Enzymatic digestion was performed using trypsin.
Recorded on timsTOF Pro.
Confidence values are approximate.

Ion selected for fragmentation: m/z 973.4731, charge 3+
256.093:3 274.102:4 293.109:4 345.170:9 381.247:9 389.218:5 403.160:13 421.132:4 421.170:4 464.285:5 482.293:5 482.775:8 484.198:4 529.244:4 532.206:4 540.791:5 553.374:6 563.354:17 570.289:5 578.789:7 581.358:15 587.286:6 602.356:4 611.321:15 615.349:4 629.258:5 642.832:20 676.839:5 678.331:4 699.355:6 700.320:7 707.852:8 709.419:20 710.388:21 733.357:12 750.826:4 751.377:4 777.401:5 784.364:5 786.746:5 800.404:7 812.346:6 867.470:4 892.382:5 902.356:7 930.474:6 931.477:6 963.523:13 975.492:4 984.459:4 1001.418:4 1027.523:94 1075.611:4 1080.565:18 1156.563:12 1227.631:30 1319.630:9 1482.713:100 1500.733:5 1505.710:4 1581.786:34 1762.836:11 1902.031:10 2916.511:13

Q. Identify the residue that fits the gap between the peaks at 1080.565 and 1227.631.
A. Delta = 147.066; match: phenylalanine (F) (residue mass 147.068).

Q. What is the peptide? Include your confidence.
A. IGPLTVQNQEFGESVYEPGYVFVM[Oxidation]AK [good]

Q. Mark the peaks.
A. y5 611.321, y6 +V 710.388, y8 +GY 930.474, y9 +P 1027.523, y10 +E 1156.563, y10(2+) 578.789, y11 +Y 1319.630, y13 +SV 1505.710, y17(2+) 984.459, b4 381.247, b5 +T 482.293, b6 +V 581.358, b7 +Q 709.419, b10 +NQE 1080.565, b11 +F 1227.631, b14 +GES 1500.733, b16 +VY 1762.836, y9-CH4SO 963.523, b5-H2O 464.285, b6-H2O 563.354, b14-H2O 1482.713, b15-H2O 1581.786, internal-GES-H2O 256.093, internal-GES 274.102, internal-FGES 421.170, y8 13C 931.477

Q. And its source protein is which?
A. LOW QUALITY PROTEIN: cathepsin E-like (LOC106596118, A0ABM3F512, Salmo salar), residues 160 to 185; the same sequence is also encoded elsewhere (other genes: 1).

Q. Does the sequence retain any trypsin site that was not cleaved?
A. None were missed.